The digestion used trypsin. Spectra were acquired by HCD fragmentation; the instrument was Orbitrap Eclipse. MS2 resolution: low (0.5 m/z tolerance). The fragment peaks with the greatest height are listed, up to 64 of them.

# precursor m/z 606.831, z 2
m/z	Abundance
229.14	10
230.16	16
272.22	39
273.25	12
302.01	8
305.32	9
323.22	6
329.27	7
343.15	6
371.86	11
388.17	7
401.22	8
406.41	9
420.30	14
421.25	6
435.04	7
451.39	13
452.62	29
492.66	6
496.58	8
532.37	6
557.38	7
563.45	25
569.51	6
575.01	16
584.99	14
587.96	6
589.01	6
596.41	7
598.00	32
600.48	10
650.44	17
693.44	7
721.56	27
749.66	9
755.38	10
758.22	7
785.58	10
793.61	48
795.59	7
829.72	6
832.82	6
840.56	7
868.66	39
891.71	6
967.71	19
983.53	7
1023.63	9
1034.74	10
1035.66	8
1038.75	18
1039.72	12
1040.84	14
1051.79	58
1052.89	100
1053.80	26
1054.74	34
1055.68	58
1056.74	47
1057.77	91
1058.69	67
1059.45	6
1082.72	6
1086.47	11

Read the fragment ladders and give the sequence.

Given a precursor m/z of 606.831 and a charge of 2+, the neutral mass equals 1211.647 Da.

The b series is read from the N-terminus and starts from a proton (1.007):
b1 420.30: +419.29 = D with the terminal +304.21
b3 650.44: +230.14 = a gap that could be D + D, or E + T, or M + V
b4 721.56: +71.12 = A
b5 868.66: +147.10 = F
b6 967.71: +99.05 = V
b7 1038.75: +71.04 = A
How far from the last b ion to MH+ minus water? 155.89 = R

These steps get as far as (+304.21)-D[gap 230.14]AFVAR, leaving the gaps open.

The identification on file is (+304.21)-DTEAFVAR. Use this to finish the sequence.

230.14: TE, 230.090 by calculation
The peptide's calculated mass is 1211.647 Da.

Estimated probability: 0.99
Explained peaks:
563.45,y5
793.61,y7
420.30,b1
650.44,b3
721.56,b4
868.66,b5
967.71,b6
1038.75,b7
693.44,a4
840.56,a5
598.00,p-18^2
1039.72,b7+i